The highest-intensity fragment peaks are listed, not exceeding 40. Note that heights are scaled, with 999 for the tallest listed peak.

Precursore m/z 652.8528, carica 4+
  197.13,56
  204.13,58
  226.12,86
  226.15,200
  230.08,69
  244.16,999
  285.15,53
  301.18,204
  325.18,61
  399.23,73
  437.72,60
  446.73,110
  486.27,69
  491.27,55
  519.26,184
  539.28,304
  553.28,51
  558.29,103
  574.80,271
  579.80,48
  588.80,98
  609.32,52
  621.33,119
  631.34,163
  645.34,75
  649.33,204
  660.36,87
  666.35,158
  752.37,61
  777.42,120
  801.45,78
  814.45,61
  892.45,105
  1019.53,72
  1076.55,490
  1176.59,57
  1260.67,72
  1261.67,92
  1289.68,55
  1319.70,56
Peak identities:
internal PV 197.13
internal PQ 226.12
y2-H2O 226.15
internal DGG 230.08
y2 244.16
internal GGVA 285.15
internal PQV 325.18
b3 399.23
b7-H2O^2 437.72
b7^2 446.73
b4 486.27
internal PQVH[Carbamidomethyl] 519.26
y9-NH3^2 539.28
b10^2 553.28
internal PVVFD 558.29
b11-H2O^2 579.80
b11^2 588.80
a5 621.33
b12^2 645.34
b5 649.33
y11^2 660.36
b6 777.42
y7 801.45
b7 892.45
b11 1176.59
a12 1261.67
b12 1289.68
y11 1319.70
Matches: {"RIESYKDGGVAIPQVH[Carbamidomethyl]PVVFDPK": "long shot"}

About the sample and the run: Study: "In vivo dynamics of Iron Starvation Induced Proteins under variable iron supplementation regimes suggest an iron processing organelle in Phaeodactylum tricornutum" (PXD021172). Derived from Phaeodactylum tricornutum. Sample details: material: cells. Digested with trypsin. Instrument used: Q Exactive Plus.